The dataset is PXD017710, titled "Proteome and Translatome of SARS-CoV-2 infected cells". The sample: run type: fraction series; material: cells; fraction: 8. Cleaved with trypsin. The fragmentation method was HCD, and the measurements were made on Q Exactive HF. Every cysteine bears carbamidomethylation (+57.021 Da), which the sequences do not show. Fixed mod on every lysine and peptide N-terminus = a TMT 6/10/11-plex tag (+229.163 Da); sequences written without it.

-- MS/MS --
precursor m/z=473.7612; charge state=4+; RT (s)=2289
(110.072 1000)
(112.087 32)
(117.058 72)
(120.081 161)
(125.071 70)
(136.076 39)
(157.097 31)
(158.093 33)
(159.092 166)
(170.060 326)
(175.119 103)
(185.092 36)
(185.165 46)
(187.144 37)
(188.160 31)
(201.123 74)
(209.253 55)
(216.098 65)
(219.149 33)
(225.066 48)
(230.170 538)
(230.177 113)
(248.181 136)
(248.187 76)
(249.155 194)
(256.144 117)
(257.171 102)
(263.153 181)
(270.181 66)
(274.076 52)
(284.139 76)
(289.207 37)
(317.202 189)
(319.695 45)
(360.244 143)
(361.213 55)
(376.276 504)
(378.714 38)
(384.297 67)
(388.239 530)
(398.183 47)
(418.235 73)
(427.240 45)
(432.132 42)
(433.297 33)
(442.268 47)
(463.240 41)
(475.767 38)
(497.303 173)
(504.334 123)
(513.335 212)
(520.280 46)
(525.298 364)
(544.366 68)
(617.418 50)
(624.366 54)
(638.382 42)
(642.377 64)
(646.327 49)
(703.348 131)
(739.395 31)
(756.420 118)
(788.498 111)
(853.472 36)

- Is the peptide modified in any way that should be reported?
  No, none to report.

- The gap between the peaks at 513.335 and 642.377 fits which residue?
  Difference 129.042, in line with glutamate (E) (residue mass 129.043).

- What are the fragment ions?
  y1 +K (376.276), y2 +H (513.335), y2++ (257.171), y3 +E (642.377), y4 +N (756.420), y4++ (378.714), y6++ +PW (520.280), b1 +S (317.202), b2 +A (388.239), b3 +H (525.298), b3++ (263.153), b4 +L (638.382), b4++ (319.695), b6 +TN (853.472), b6++ (427.240), b7++ +P (475.767), y3-H2O (624.366), y4-NH3 (739.395), y5-NH3++ (463.240), b5-H2O++ (361.213), b6-H2O++ (418.235), a1 (289.207), a2 (360.244), a3 (497.303), internal-TN (216.098), internal-PW-CO (256.144), internal-PW (284.139), internal-NPW (398.183), imm H (110.072), imm W (159.092), cleaved tag (230.170)

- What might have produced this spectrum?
  1) SAHLTNPWNEHK (99%)

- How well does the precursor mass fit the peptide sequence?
  The error is +2.7 ppm relative to the theoretical m/z of 473.7599.

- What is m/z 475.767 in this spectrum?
  That's b7++ at m/z 475.767, in other words the first 7 residues (SAHLTNP), charge 2+.

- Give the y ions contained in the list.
  y1, y2, y3, y4 and y6.

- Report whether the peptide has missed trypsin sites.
  It has none.